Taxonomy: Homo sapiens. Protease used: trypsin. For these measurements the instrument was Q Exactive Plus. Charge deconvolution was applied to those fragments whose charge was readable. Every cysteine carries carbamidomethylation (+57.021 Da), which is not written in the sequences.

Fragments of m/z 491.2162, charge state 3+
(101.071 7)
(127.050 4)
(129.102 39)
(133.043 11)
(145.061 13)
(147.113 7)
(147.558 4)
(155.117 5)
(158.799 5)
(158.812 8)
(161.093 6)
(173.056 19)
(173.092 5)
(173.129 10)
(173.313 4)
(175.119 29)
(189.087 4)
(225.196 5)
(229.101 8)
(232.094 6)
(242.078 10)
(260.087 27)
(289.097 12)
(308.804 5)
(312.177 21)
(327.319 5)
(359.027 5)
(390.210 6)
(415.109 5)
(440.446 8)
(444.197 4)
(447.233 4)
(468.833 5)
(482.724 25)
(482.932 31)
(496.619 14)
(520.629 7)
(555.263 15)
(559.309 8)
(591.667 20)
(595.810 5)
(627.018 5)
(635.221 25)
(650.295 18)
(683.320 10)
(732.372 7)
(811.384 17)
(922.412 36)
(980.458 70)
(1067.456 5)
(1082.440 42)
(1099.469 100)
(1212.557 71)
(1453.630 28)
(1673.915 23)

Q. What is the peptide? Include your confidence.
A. {"DGSLCQQQNEHR": "99%"}

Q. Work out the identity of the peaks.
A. y8 = 1099.469 | y9 = 1212.557 | y8-NH3 = 1082.440 | y7-NH3 = 922.412 | y1 = 175.119 | b3 = 260.087 | y2 = 312.177 | b2 = 173.056 | y10++ = 650.295 | y6 = 811.384 | y4 = 555.263 | a2 = 145.061 | internal CQ = 289.097 | imm(C(cam)) = 133.043 | b3-H2O = 242.078 | y5 = 683.320 | imm(Q) = 101.071 | a3 = 232.094

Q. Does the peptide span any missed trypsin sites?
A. None were missed.

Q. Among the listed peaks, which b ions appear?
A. b2 and b3.

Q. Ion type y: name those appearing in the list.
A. y1, y2, y4, y5, y6, y8, y9 and y10.

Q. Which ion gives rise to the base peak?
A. Peak at m/z 1099.469, assigned y8: the last 8 residues (CQQQNEHR), charge 1+.